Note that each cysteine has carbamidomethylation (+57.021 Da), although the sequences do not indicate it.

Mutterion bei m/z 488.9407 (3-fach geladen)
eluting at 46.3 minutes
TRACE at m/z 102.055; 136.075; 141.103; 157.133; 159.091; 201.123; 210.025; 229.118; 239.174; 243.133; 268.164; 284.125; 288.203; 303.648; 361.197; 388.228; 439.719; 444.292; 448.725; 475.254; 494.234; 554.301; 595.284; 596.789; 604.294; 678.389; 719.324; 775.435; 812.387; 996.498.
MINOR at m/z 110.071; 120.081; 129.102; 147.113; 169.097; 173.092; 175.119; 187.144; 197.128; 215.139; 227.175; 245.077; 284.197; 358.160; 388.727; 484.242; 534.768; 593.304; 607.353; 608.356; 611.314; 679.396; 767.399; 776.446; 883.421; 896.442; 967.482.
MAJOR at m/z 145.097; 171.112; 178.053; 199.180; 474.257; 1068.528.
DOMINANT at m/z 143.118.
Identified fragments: {"y1": 147.11, "y4": 474.26, "y5": 611.31, "y7": 767.40, "y8": 896.44, "y8^2": 448.73, "y9": 967.48, "y9^2": 484.24, "y10": 1068.53, "y10^2": 534.77, "b2": 171.11, "b3": 284.20, "y1-H2O": 129.10, "y4-NH3^2": 229.12, "y5-H2O": 593.30, "y8-H2O^2": 439.72, "a2": 143.12, "internal-TA-CO": 145.10, "internal-TA": 173.09, "internal-IT-CO": 187.14, "internal-IT-H2O": 197.13, "internal-IL-CO": 199.18, "internal-IT": 215.14, "internal-IL": 227.18, "immonium E": 102.06, "immonium H": 110.07}
Proposed sequence: GILITAEGVHPTEK (near certain, 99%)
Elemental formula: C65H109N17O21
Theoretical neutral mass: 1463.7984 Da
Bond coverage: 9 of 13
Organism: Amycolatopsis mediterranei
Measured neutral mass: 1463.800 Da
Order not shown by the fragments: G1-I2, G8-V9, P11-E13
Apparently also in the isolation window: IDELIAEEHELR, charge 3, m/z 489.59; its peaks: y1 175.12, y2 288.20, b3 358.16, y4 554.30, y6 812.39, y7 883.42

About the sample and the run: The sample comes from Amycolatopsis mediterranei S699. The protease used was trypsin. The instrument used was Q Exactive.